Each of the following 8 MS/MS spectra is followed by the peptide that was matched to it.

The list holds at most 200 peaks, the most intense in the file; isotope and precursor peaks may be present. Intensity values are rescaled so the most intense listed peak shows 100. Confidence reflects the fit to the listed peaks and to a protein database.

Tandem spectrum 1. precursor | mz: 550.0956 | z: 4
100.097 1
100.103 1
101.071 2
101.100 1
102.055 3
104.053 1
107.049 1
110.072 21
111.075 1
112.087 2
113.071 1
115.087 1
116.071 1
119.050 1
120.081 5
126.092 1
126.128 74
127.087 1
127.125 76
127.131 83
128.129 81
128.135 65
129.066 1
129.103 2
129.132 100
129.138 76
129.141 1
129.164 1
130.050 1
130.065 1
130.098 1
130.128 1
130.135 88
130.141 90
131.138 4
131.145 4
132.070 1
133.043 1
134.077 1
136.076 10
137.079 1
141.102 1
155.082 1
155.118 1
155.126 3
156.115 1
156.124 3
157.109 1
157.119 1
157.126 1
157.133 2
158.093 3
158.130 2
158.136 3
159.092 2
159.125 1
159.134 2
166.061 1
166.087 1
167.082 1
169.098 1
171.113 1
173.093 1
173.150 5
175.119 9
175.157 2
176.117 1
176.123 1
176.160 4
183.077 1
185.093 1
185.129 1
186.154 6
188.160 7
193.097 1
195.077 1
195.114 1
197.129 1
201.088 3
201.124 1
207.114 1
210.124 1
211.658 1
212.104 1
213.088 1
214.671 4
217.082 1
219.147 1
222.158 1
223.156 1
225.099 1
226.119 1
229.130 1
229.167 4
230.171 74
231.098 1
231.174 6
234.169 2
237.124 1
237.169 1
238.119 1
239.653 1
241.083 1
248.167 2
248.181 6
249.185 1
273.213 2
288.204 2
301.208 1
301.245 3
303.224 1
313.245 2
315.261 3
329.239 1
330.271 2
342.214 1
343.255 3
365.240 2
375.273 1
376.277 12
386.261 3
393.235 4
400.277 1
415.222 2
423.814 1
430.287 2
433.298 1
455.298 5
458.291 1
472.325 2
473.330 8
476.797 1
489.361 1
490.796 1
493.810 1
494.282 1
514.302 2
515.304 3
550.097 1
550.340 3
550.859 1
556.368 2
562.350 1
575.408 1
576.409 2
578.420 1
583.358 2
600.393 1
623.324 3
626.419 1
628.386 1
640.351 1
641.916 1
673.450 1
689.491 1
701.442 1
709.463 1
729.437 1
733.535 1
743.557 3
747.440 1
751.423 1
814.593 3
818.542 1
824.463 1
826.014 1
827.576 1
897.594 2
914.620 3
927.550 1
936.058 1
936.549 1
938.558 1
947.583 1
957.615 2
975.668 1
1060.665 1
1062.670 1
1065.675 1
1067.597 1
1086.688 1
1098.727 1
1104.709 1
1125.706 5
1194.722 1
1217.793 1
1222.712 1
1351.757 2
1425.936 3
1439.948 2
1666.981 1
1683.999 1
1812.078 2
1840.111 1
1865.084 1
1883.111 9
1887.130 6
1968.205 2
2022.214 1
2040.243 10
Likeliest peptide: [TMT6plex]-YTEK[TMT6plex]LEEIK[TMT6plex]K[TMT6plex]
Estimated probability: 90%
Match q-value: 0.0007
Matched peaks:
ion	m/z
immonium E	102.055
reporter	126.128
reporter	127.125
reporter	127.131
reporter	128.129
reporter	128.135
reporter	129.132
reporter	129.138
reporter	129.141
reporter	130.128
reporter	130.135
reporter	130.141
reporter	131.138
reporter	131.145
immonium Y	136.076
immonium Y isotope	137.079
cleaved tag	230.171
cleaved tag isotope	231.174
a1	365.240
y1	376.277
b1	393.235
y3++	423.814
b4++	490.796
b2	494.282
prec++++	550.097
y6-H2O++	600.393
b3	623.324
y2	733.535
y4	975.668
y5-H2O	1086.688
y5	1104.709
a6	1194.722
y6	1217.793
b6	1222.712
b7	1351.757

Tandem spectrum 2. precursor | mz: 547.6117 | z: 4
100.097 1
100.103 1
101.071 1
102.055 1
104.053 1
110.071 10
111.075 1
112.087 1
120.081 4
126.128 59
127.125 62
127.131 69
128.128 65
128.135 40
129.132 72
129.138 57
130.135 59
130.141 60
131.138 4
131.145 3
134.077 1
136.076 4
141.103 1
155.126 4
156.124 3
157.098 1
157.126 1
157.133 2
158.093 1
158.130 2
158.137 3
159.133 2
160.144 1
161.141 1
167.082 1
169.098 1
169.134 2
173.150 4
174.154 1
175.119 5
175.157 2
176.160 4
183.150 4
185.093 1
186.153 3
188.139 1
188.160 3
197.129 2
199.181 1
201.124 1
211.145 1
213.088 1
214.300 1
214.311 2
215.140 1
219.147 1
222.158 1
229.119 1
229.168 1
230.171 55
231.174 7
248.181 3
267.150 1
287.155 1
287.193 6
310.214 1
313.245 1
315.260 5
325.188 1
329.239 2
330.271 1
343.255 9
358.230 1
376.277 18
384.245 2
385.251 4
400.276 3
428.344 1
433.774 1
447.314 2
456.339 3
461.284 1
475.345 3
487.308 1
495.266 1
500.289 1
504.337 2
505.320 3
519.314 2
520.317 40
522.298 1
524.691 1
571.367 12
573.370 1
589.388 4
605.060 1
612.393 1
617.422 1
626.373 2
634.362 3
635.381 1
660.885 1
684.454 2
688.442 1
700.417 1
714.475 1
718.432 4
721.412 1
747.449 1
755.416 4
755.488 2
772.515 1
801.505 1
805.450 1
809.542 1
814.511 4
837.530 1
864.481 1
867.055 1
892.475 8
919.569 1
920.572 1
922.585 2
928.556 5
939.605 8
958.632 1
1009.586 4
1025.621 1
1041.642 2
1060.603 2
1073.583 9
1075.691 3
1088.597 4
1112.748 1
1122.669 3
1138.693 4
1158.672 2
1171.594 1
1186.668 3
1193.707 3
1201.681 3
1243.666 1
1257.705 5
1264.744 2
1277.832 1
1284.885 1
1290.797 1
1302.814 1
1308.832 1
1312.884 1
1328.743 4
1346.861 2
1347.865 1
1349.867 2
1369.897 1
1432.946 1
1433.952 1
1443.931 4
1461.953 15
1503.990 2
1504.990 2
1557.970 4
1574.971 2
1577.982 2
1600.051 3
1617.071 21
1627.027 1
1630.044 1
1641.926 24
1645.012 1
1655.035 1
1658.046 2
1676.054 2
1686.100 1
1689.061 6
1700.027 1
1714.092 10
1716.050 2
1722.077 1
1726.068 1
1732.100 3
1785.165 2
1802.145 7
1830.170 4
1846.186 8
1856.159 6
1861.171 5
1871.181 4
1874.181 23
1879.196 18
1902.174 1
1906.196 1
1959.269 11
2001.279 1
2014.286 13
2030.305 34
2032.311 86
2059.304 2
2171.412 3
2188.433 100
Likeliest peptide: [TMT6plex]-LLDIAK[TMT6plex]K[TMT6plex]ENVK[TMT6plex]
Estimated probability: 90%
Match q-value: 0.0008
Matched peaks:
ion	m/z
immonium E	102.055
reporter	126.128
reporter	127.125
reporter	127.131
reporter	128.128
reporter	128.135
reporter	129.132
reporter	129.138
reporter	130.135
reporter	130.141
reporter	131.138
reporter	131.145
cleaved tag	230.171
cleaved tag isotope	231.174
a1	315.260
b1	343.255
y1	376.277
a2	428.344
b2	456.339
y2	475.345
b3	571.367
y3	589.388
b4	684.454
y4-H2O	700.417
y4	718.432
b5	755.488
y5	1075.691
b6	1112.748
y6	1432.946
y6 isotope	1433.952
y7	1503.990
y7 isotope	1504.990
y8-NH3	1600.051
y8	1617.071
y9-H2O	1714.092
y9	1732.100

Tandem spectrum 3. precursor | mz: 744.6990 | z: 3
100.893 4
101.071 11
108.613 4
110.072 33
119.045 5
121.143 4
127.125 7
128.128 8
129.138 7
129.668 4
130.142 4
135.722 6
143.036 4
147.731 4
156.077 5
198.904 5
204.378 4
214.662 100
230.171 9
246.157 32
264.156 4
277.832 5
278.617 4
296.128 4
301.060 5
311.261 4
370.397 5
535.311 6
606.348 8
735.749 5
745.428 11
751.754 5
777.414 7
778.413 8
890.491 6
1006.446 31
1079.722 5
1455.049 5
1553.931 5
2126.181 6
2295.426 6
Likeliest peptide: [TMT6plex]-SFAANGIQAHPESSTGSDAR
Estimated probability: 90%
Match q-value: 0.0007
Matched peaks:
ion	m/z
immonium Q	101.071
immonium H	110.072
reporter	127.125
reporter	128.128
reporter	129.138
reporter	130.142
cleaved tag	230.171
y2	246.157
b3	535.311
b4	606.348
b6	777.414
b7	890.491
y10	1006.446

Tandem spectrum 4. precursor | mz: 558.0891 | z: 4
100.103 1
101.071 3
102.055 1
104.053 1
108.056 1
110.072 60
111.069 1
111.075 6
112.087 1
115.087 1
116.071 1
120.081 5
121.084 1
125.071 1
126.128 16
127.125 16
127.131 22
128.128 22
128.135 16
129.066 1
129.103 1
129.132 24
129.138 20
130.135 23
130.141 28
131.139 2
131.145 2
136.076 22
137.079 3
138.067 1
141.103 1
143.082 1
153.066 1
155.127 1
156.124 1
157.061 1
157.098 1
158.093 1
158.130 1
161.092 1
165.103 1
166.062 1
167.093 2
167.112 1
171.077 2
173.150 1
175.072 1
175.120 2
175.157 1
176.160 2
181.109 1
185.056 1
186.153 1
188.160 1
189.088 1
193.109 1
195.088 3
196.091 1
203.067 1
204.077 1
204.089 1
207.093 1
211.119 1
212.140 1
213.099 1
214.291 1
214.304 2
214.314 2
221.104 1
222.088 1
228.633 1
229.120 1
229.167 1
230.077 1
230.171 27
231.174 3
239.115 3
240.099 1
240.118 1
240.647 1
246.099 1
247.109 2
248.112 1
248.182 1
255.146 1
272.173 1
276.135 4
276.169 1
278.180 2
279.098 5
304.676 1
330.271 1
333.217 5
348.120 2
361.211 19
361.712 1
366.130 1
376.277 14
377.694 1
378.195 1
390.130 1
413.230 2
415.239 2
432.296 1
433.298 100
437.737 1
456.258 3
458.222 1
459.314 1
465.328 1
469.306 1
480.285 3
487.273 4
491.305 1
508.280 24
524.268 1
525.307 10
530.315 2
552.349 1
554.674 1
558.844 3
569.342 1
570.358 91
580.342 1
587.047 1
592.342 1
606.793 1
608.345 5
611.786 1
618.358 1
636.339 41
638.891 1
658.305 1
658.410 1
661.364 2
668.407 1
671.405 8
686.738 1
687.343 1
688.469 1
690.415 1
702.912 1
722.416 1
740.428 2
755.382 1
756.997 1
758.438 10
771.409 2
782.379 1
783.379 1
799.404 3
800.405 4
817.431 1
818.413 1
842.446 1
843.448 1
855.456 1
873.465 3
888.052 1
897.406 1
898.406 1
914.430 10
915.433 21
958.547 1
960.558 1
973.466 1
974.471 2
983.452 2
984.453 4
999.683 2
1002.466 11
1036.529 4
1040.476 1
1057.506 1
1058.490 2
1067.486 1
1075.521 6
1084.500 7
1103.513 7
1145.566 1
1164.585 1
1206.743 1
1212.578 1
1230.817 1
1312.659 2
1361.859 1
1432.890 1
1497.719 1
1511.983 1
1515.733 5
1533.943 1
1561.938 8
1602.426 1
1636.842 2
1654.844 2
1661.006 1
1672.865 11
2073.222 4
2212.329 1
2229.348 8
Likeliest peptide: [TMT6plex]-GK[TMT6plex]K[TMT6plex]TQMAEVLPSPR
Estimated probability: 90%
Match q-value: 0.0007
Matched peaks:
ion	m/z
immonium Q	101.071
immonium E	102.055
immonium M	104.053
immonium R-NH3	112.087
reporter	126.128
reporter	127.125
reporter	127.131
reporter	128.128
reporter	128.135
reporter	129.132
reporter	129.138
reporter	130.135
reporter	130.141
reporter	131.139
reporter	131.145
y1-NH3	158.093
y1	175.120
y4++	228.633
cleaved tag	230.171
cleaved tag isotope	231.174
y2-NH3	255.146
y2	272.173
y5-H2O++	276.169
y4	456.258
y5	569.342
y6	668.407
b5	1230.817
b6	1361.859
b7	1432.890
a8	1533.943
b8	1561.938
b9	1661.006
prec	2229.348

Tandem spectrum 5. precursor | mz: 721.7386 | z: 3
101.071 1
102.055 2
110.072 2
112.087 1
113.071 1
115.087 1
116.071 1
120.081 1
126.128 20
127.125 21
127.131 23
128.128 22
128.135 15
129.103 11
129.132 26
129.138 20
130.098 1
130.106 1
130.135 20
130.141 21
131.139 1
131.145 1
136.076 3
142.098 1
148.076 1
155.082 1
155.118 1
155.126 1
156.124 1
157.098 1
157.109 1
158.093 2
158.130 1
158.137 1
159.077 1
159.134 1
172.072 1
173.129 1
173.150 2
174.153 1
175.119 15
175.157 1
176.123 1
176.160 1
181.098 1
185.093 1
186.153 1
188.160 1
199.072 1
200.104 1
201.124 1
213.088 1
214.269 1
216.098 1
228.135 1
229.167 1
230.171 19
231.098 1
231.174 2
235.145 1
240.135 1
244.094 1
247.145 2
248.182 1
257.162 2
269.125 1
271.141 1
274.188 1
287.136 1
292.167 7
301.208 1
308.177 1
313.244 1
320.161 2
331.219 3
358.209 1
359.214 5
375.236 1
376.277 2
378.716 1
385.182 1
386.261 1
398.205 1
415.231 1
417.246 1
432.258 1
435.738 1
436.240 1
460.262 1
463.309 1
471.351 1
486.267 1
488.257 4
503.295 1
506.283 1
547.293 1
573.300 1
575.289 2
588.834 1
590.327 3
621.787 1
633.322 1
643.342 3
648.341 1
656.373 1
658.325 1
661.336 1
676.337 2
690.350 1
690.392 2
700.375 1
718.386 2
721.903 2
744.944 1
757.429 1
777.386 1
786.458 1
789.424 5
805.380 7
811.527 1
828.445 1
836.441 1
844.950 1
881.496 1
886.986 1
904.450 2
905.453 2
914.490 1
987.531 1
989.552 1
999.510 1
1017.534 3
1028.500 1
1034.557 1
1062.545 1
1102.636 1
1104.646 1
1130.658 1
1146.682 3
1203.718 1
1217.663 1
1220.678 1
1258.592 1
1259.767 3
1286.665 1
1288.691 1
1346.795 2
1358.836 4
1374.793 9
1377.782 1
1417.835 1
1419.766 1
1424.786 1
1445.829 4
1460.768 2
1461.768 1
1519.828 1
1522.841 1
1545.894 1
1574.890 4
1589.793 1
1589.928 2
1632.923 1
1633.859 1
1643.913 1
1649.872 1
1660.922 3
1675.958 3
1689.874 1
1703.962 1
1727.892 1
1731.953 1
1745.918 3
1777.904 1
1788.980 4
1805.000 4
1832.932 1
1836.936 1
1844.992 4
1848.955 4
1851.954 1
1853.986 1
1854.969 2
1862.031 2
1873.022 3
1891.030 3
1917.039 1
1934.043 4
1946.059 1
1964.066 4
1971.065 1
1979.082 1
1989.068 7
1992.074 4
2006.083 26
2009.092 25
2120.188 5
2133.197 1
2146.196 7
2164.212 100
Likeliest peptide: [TMT6plex]-EESTEVLK[TMT6plex]AQSAGTVR
Estimated probability: 99%
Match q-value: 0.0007
Matched peaks:
ion	m/z
immonium Q	101.071
immonium E	102.055
immonium R-NH3	112.087
reporter	126.128
reporter	127.125
reporter	127.131
reporter	128.128
reporter	128.135
reporter	129.132
reporter	129.138
reporter	130.135
reporter	130.141
reporter	131.139
reporter	131.145
y1-H2O	157.109
y1-NH3	158.093
y1	175.119
y1 isotope	176.123
internal-SAG	216.098
cleaved tag	230.171
cleaved tag isotope	231.174
y2-NH3	257.162
internal-AQS-H2O	269.125
y2	274.188
internal-AQS	287.136
a1	331.219
y3-NH3	358.209
b1	359.214
y3	375.236
y4-NH3	415.231
y4	432.258
a2	460.262
y5-NH3	486.267
b2	488.257
y5	503.295
a3	547.293
y6-NH3	573.300
b3	575.289
y6	590.327
a4	648.341
b4-H2O	658.325
b4	676.337
y7-H2O	700.375
y7	718.386
a5	777.386
y13-NH3++	786.458
y8	789.424
b5	805.380
b6	904.450
b7	1017.534
y9	1146.682
y10	1259.767
a8	1346.795
y11	1358.836
b8	1374.793
a9	1417.835
b9	1445.829
a11	1632.923
b11	1660.922
y14	1675.958
a12	1703.962
b12	1731.953
b13	1788.980
y15	1805.000

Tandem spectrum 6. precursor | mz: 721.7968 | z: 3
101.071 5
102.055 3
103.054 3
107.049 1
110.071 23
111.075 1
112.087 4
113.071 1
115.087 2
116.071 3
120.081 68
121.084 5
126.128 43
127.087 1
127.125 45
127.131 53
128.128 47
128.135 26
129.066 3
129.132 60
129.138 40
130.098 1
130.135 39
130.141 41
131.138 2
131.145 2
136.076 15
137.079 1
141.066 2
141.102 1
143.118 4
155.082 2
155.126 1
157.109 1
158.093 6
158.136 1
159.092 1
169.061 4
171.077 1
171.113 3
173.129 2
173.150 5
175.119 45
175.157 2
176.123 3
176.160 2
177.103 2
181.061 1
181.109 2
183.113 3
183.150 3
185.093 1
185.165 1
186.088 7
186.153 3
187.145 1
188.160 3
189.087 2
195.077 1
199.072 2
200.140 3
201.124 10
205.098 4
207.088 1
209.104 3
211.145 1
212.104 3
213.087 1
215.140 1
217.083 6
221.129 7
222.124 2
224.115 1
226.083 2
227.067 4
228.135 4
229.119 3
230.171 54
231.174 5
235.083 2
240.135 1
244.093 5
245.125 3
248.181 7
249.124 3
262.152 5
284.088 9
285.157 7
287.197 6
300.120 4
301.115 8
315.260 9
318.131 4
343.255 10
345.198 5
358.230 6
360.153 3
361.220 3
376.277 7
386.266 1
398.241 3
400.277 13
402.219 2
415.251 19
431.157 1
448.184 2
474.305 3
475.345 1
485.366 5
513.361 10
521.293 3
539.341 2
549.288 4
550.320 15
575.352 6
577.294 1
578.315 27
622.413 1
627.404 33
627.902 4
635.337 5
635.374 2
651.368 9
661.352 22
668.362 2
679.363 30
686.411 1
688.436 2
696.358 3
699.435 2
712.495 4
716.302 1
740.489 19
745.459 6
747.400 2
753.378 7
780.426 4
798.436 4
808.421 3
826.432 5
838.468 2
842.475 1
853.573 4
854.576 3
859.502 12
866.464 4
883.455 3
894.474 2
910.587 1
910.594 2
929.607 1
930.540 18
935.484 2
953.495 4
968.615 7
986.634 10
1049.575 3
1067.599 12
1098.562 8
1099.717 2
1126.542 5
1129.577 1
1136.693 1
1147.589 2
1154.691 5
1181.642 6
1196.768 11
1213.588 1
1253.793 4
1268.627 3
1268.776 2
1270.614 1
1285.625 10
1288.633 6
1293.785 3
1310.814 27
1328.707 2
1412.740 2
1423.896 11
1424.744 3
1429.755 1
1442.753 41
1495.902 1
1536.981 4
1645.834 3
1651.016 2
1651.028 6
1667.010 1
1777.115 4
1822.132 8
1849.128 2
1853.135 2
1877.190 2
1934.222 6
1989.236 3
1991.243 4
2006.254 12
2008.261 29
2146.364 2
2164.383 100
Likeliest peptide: [TMT6plex]-LGINLLGGPLGGK[TMT6plex]QVIR
Estimated probability: 99%
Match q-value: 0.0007
Matched peaks:
ion	m/z
immonium Q	101.071
immonium R-NH3	112.087
reporter	126.128
reporter	127.125
reporter	127.131
reporter	128.128
reporter	128.135
reporter	129.132
reporter	129.138
reporter	130.135
reporter	130.141
reporter	131.138
reporter	131.145
y1-H2O	157.109
y1-NH3	158.093
y1	175.119
y1 isotope	176.123
internal-GGP	212.104
internal-LGG	228.135
cleaved tag	230.171
cleaved tag isotope	231.174
internal-GIN	285.157
a1	315.260
b1	343.255
internal-GINL	398.241
b2	400.277
a3	485.366
b3	513.361
b4	627.404
a5	712.495
b5	740.489
b6	853.573
b6 isotope	854.576
b7	910.594
y6	929.607
y7	986.634
y8	1099.717
y9	1196.768
y10	1253.793
y11-NH3	1293.785
y11	1310.814
y12	1423.896
y13	1536.981
y14	1651.028
b14	1777.115

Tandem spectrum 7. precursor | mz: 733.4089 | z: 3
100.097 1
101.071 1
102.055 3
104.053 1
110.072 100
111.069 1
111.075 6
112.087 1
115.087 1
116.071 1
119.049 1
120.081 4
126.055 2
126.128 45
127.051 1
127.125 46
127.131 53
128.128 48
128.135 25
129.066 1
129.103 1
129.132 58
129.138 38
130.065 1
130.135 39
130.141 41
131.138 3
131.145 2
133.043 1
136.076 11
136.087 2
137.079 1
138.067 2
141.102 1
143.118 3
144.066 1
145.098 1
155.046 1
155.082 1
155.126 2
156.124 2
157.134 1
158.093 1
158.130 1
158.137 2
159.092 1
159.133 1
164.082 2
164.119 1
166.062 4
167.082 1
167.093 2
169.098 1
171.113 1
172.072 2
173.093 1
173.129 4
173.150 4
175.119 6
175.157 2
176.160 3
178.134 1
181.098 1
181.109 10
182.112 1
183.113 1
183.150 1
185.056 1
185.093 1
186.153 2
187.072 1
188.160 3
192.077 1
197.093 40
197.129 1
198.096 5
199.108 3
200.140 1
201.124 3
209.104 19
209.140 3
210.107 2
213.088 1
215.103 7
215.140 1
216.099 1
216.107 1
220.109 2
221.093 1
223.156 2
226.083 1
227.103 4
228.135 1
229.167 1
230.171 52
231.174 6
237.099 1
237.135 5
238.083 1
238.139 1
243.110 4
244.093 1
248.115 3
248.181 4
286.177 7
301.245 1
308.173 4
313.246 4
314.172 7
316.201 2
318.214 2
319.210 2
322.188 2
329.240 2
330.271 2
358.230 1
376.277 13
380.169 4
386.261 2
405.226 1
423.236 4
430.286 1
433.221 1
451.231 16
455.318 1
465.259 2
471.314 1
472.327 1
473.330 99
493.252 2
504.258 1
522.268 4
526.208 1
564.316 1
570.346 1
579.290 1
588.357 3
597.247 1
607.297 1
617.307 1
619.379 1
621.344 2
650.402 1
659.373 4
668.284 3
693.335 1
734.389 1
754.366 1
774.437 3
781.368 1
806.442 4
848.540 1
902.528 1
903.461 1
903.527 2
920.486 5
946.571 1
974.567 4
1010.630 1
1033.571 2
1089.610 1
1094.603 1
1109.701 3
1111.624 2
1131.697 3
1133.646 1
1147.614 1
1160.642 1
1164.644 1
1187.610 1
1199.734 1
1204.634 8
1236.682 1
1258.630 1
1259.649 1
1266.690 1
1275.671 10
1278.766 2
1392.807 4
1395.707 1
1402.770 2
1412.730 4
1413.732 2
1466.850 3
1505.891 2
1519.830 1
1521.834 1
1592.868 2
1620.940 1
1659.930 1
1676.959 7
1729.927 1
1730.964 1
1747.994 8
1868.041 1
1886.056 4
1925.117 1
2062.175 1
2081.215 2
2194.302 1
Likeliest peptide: [Acetyl]-TAVHAGNINFK[TMT6plex]WDPK[TMT6plex]
Estimated probability: 99%
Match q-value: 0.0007
Matched peaks:
ion	m/z
internal-AG-CO	101.071
immonium H	110.072
immonium H isotope	111.075
a1	116.071
immonium F	120.081
reporter	126.128
reporter	127.125
reporter	127.131
reporter	128.128
reporter	128.135
internal-AG	129.066
reporter	129.132
reporter	129.138
reporter	130.135
reporter	130.141
reporter	131.138
reporter	131.145
internal-AV-CO	143.118
b1	144.066
immonium W	159.092
internal-AV	171.113
internal-GN	172.072
internal-HA-CO	181.109
internal-HA-CO isotope	182.112
internal-DP-CO	185.093
b2-H2O	197.093
b2-H2O isotope	198.096
internal-NI-CO	200.140
internal-HA	209.104
internal-VH-CO	209.140
internal-HA isotope	210.107
internal-DP	213.088
b2	215.103
b2 isotope	216.107
internal-NI	228.135
cleaved tag	230.171
cleaved tag isotope	231.174
internal-VH	237.135
internal-VH isotope	238.139
internal-AGN	243.110
a3	286.177
internal-AVH	308.173
b3	314.172
y1	376.277
internal-HAGN	380.169
a4	423.236
b4-H2O	433.221
b4	451.231
y2-H2O	455.318
y2	473.330
b5-H2O	504.258
b5	522.268
y3-H2O	570.346
b6	579.290
y3	588.357
internal-NFK[TMT6plex]	619.379
internal-K[TMT6plex]WD	659.373
b7	693.335
y4	774.437
internal-FK[TMT6plex]WD	806.442
b14-NH3++	903.461
y5	1131.697
y6	1278.766
y7	1392.807
y8	1505.891
b12-H2O	1592.868
y10-NH3	1659.930
y10	1676.959
y11-NH3	1730.964
y11	1747.994
y12-NH3	1868.041

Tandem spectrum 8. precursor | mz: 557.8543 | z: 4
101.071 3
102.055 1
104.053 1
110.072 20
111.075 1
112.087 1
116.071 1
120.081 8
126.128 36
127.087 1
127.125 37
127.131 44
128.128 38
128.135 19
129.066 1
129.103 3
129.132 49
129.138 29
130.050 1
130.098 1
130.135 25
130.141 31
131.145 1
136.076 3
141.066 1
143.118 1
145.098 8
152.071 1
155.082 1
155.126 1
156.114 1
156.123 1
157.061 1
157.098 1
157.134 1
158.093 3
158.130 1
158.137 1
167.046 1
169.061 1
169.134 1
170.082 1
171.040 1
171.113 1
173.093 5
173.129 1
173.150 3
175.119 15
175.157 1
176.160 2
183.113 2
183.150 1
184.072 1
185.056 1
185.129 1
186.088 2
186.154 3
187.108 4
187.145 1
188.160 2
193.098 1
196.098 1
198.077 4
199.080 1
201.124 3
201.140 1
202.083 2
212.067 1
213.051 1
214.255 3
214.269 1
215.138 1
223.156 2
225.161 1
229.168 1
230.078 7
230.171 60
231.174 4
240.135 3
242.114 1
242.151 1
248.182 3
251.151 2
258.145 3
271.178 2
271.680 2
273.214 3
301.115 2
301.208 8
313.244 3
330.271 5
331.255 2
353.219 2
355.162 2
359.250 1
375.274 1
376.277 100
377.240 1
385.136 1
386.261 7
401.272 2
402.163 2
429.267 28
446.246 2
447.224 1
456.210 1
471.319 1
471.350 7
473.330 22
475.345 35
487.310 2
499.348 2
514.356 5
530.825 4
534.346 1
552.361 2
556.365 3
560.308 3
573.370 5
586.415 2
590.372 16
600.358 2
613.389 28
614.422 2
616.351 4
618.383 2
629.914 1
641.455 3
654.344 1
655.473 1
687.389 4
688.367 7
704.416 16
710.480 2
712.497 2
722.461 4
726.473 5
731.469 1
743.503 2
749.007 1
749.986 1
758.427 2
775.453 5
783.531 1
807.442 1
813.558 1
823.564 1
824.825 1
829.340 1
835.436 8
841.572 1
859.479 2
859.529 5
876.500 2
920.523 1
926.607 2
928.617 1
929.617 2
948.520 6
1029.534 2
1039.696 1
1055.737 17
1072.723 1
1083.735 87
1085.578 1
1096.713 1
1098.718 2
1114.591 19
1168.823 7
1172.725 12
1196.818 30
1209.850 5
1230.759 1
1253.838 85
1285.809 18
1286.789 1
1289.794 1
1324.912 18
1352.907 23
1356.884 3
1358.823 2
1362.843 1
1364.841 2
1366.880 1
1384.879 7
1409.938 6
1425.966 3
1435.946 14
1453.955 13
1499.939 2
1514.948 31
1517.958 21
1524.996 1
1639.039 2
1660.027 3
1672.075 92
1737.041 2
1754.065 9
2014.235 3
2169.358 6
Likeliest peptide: [TMT6plex]-AQIALK[TMT6plex]LGVTANDVK[TMT6plex]
Estimated probability: 99%
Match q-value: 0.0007
Matched peaks:
ion	m/z
immonium Q	101.071
reporter	126.128
reporter	127.125
reporter	127.131
reporter	128.128
reporter	128.135
internal-GV-CO	129.103
reporter	129.132
reporter	129.138
reporter	130.135
reporter	130.141
reporter	131.145
internal-LG-CO	143.118
internal-TA-CO	145.098
internal-TA-H2O	155.082
internal-GV	157.098
internal-IA-CO	157.134
internal-AN-CO	158.093
internal-LG	171.113
internal-TA	173.093
internal-VT-CO	173.129
internal-VT-H2O	183.113
internal-IA	185.129
internal-AN	186.088
internal-VT	201.124
internal-ND-CO	202.083
internal-ND	230.078
cleaved tag	230.171
cleaved tag isotope	231.174
internal-GVT-H2O	240.135
internal-QI	242.151
internal-GVT	258.145
a1	273.214
internal-AND	301.115
b1	301.208
y1-NH3	359.250
y1	376.277
a2	401.272
internal-TAND	402.163
b2	429.267
internal-LK[TMT6plex]	471.350
y2	475.345
a3	514.356
y3	590.372
b4	613.389
internal-LK[TMT6plex]LG	641.455
internal-IALK[TMT6plex]	655.473
y4-NH3	687.389
y4	704.416
b5	726.473
y5-NH3	758.427
y5	775.453
y6-NH3	859.479
y6	876.500
a6	1055.737
b6	1083.735
a7	1168.823
b7	1196.818
b8	1253.838
a9	1324.912
b9	1352.907
a10	1425.966
b10-H2O	1435.946
b10	1453.955
b11	1524.996
b12	1639.039
b13-NH3	1737.041
b13	1754.065

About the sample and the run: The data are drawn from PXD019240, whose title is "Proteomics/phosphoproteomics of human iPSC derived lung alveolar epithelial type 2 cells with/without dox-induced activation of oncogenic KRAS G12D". Derived from Homo sapiens. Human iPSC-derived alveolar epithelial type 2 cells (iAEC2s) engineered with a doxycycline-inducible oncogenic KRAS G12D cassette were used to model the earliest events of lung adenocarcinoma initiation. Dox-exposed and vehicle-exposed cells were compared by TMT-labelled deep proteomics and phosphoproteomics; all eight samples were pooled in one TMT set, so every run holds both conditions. Digestion of the proteins employed trypsin. The mass spectrometer was Q Exactive HF-X. Fragments with a clear isotope pattern were recalculated as singly charged ions.